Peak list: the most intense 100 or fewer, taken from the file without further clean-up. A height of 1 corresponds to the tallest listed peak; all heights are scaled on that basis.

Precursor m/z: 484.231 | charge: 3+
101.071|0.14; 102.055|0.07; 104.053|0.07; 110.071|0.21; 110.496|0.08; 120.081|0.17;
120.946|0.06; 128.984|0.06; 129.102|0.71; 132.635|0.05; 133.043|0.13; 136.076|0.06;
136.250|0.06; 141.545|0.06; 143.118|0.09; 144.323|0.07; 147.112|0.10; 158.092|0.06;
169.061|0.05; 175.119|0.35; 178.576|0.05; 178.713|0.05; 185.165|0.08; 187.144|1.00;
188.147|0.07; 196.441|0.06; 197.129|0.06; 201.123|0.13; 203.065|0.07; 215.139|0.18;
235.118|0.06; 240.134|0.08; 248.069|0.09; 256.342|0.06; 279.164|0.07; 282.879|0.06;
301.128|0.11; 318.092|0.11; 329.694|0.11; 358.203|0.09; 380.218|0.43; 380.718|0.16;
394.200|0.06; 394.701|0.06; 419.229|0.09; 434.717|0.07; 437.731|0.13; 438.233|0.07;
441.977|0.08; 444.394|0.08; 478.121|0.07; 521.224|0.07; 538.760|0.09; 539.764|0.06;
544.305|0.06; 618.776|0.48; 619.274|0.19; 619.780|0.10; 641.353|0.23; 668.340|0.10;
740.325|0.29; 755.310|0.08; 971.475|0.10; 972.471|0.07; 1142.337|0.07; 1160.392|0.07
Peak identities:
imm M 104.05
imm C(cam) 133.04
y1-NH3 158.09
y1 175.12
a2 187.14
a2 iso1 188.15
b2-H2O 197.13
int SD 203.07
b2 215.14
int C(+57.02)S 248.07
int SDD 318.09
y5²⁺ 329.69
y6²⁺ 380.22
y6²⁺ iso1 380.72
y7²⁺ 437.73
y7²⁺ iso1 438.23
int C(+57.02)SDD 478.12
y9²⁺ 538.76
y4-NH3 544.31
y10²⁺ 618.78
y10²⁺ iso1 619.27
y10²⁺ iso2 619.78
y5-NH3 641.35
y8-H2O 971.48
y8-H2O iso1 972.47
Best hit: TLC(+57.02)SDDTPMVRR - 99%
PTMs: carbamidomethylation on C3
Molecular formula: C57H99N19O21S2
Explained intensity: 52%
Taxon: Sparus aurata
Neutral mass: 1449.671 Da
Order not shown by the fragments: T1-L2, S4-D5, P8-R11

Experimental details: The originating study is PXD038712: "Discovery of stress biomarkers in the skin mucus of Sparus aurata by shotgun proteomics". The sample derives from Sparus aurata. Enzyme: trypsin. The experiment used Q Exactive as its mass spectrometer.